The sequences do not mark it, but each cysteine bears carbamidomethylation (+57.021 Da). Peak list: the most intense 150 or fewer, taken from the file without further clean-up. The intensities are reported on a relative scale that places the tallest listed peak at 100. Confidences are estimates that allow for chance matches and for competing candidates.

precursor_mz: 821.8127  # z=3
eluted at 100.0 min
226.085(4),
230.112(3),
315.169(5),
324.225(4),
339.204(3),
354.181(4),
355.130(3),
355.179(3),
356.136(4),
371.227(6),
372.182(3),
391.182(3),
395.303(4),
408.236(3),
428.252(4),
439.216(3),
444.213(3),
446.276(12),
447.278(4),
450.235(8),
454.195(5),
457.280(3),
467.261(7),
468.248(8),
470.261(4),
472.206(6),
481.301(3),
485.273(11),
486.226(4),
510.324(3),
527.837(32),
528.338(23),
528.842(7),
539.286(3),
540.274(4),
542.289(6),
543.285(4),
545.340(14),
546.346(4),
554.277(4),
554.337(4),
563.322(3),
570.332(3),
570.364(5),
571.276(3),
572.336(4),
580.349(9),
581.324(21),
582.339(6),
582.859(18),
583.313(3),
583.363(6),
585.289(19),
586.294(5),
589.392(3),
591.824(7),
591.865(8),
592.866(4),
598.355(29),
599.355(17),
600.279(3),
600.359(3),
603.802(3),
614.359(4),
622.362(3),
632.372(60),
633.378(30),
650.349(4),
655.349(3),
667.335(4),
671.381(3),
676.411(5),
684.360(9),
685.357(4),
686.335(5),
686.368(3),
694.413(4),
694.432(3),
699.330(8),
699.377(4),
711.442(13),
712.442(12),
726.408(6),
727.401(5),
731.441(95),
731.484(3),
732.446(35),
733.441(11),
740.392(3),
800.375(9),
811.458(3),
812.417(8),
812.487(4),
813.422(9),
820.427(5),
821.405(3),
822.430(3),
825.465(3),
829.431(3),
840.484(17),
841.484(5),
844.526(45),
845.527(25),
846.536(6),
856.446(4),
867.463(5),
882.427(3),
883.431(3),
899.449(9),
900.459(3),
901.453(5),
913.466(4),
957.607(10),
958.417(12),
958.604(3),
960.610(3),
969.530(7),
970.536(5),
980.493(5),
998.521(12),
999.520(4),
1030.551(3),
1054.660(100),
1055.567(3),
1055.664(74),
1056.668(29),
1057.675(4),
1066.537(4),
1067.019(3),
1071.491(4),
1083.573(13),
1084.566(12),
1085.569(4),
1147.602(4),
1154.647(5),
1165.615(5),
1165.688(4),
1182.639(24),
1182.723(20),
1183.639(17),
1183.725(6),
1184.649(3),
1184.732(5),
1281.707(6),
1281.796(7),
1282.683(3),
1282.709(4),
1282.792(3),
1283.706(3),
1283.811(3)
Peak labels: y4+ at 446.276 | y5+ at 545.340 | y6+ at 632.372 | y7+ at 731.441 | y8+ at 844.526 | y9+ at 957.607 | y10+ at 1054.660 | y10++ at 527.837 | y11+ at 1182.723 | y11++ at 591.865 | y12+ at 1281.796 | y15++ at 812.487 | b4+ at 371.227 | b5+ at 485.273 | b6+ at 598.355 | b7+ at 711.442 | b8+ at 840.484 | b9+ at 969.530 | b10+ at 1083.573 | b11+ at 1182.639 | b12+ at 1281.707 | y6-H2O+ at 614.359 | y11-NH3+ at 1165.688 | y11-H2O++ at 582.859 | b5-H2O+ at 467.261 | b5-NH3+ at 468.248 | b6-H2O+ at 580.349 | b6-NH3+ at 581.324 | b7-NH3+ at 694.413 | b10-NH3+ at 1066.537 | b11-NH3+ at 1165.615 | a5+ at 457.280 | a6+ at 570.364 | a11+ at 1154.647 | int(ISN) at 315.169 | int(QPL) at 339.204 | int(LISN) at 428.252 | int(NILE) at 470.261 | int(EENV) at 472.206 | y4+ 13C at 447.278 | y10++ 13C at 528.338 | y10++ 13C2 at 528.842 | y5+ 13C at 546.346 | y11-H2O++ 13C at 583.363 | b6+ 13C at 599.355 | b6+ 13C2 at 600.359 | y6+ 13C at 633.378 | b7+ 13C at 712.442 | y7+ 13C at 732.446 | b8+ 13C at 841.484 | y8+ 13C at 845.527 | y8+ 13C2 at 846.536 | y9+ 13C at 958.604 | b9+ 13C at 970.536 | y10+ 13C at 1055.664 | y10+ 13C2 at 1056.668 | y10+ 13C3 at 1057.675 | b11+ 13C at 1183.639 | y11+ 13C at 1183.725 | b11+ 13C2 at 1184.649 | y11+ 13C2 at 1184.732 | b12+ 13C at 1282.709 | y12+ 13C at 1282.792 | b12+ 13C2 at 1283.706
Peptide matches: {"GLISNILEENVVQPLLVSVSAIR": "99%"}
Modifications: none; Calculated mass: 2462.4108 Da; Precursor mass error: +2.2 ppm; Bond coverage: 16 of 22; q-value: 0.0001

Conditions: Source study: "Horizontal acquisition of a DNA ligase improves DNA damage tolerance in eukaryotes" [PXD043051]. Sample organism: Adineta vaga. The peptides come from proteins digested with trypsin. Acquired on timsTOF Pro.